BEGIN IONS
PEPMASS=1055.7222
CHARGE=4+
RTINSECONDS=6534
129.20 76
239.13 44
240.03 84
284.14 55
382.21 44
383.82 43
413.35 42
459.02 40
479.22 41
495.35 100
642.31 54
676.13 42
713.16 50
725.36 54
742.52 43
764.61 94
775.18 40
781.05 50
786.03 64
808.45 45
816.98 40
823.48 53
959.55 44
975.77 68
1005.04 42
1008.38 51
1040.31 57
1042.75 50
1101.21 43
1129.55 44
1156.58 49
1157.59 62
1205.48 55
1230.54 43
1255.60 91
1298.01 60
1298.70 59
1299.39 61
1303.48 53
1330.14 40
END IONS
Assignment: HEDLFAASGNDEKLPWEVS(+79.97)DGEVSSGKTENSMQTSTEK
Reliability: 30%
Also possible: HEDLFAASGNDEKLPWEVSDGEVSS(+79.97)GKTENSMQTSTEK (10%); HEDLFAASGNDEKLPWEVSDGEVSSGKTENSMQTS(+79.97)TEK (10%); HEDLFAASGNDEKLPWEVSDGEVS(+79.97)SGKTENSMQTSTEK (10%)
Too few site-determining ions to place the modification firmly.
Observed mass: 4218.860 Da
Marked peaks for the first candidate: 495.35: b4; 764.61: b14++ or y14++; 1255.60: y11; 129.20: y1-H2O; 1157.59: b11; 1298.70: y23++; 1205.48: y22++ or b22-H3PO4++; 642.31: b5; 1303.48: b23++; 1008.38: y19++; 1042.75: y20-H3PO4++ or b10; 239.13: a2; 382.21: b3

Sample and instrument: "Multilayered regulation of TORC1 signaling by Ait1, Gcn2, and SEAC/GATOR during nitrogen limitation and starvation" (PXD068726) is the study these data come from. The origin of the sample is Saccharomyces cerevisiae. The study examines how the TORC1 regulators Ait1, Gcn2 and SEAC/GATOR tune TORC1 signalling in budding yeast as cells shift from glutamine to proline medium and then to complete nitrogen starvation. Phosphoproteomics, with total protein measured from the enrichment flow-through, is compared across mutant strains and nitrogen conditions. The peptides come from proteins digested with trypsin. Spectra from Orbitrap Fusion Lumos. Fragment masses are of low resolution, good to about 0.5 m/z.